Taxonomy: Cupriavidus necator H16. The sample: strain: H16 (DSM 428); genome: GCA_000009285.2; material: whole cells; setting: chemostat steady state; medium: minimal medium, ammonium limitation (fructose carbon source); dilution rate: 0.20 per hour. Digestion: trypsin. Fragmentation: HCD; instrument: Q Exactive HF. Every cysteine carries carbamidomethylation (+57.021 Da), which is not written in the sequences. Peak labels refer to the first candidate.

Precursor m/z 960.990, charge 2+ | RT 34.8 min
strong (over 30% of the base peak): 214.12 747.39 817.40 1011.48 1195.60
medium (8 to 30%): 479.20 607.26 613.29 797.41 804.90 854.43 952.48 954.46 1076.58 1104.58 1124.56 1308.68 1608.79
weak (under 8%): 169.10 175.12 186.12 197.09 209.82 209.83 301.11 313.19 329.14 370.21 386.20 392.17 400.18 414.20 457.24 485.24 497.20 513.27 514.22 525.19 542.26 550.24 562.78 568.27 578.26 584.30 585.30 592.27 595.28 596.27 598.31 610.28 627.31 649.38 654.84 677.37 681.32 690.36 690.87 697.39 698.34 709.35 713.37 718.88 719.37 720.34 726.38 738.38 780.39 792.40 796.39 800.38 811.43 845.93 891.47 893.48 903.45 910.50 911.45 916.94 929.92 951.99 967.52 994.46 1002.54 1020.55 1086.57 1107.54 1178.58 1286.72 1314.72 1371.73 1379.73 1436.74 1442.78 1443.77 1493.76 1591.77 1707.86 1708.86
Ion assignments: 175.12 y1 +R; 392.17 y3 +GC; 479.20 y4 +S; 550.24 y5 +A; 607.26 y6 +G; 720.34 y7 +I; 817.40 y8 +P; 954.46 y9 +H; 1011.48 y10 +G; 1124.56 y11 +I; 562.78 y11++; 1195.60 y12 +A; 598.31 y12++; 1308.68 y13 +I; 654.84 y13++; 1379.73 y14 +A; 690.36 y14++; 1436.74 y15 +G; 718.88 y15++; 1493.76 y16 +G; 747.39 y16++; 1608.79 y17 +N[Deamidated]; 804.90 y17++; 1707.86 y18 +V; 854.43 y18++; 911.45 y19++ +N; 214.12 b2 +VN; 313.19 b3 +V; 485.24 b5 +N[Deamidated]G; 542.26 b6 +G; 613.29 b7 +A; 726.38 b8 +I; 797.41 b9 +A; 910.50 b10 +I; 967.52 b11 +G; 1104.58 b12 +H; 1314.72 b14 +PI; 1371.73 b15 +G; 1442.78 b16 +A; 800.38 y8-NH3; 1107.54 y11-NH3; 1178.58 y12-NH3; 738.38 y16-H2O++; 1591.77 y17-NH3; 796.39 y17-NH3++; 845.93 y18-NH3++; 197.09 b2-NH3; 595.28 b7-H2O; 596.27 b7-NH3; 709.35 b8-NH3; 780.39 b9-NH3; 893.48 b10-NH3; 1086.57 b12-H2O; 186.12 a2; 457.24 a5; 585.30 a7; 1076.58 a12; 1286.72 a14; 951.99 prec-H2O++; 952.48 prec-NH3++; 301.11 int(N[Deamidated]GGA); 329.14 int(NVN[Deamidated]); 690.87 y14++ isotope; 719.37 y15++ isotope; 1443.77 b16 isotope; 1708.86 y18 isotope
Rank 1: VNVN[Deamidated]GGAIAIGHPIGASGCR, confident
Modifications: deamidation on N4; Chemical formula: C80H133N27O26S; Backbone bonds with an ion: 18 of 19; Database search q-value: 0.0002; From protein: Acetyl-CoA acetyltransferase (phaA, P14611); Precursor neutral mass: 1919.965 Da; Order not shown by the fragments: G18-C19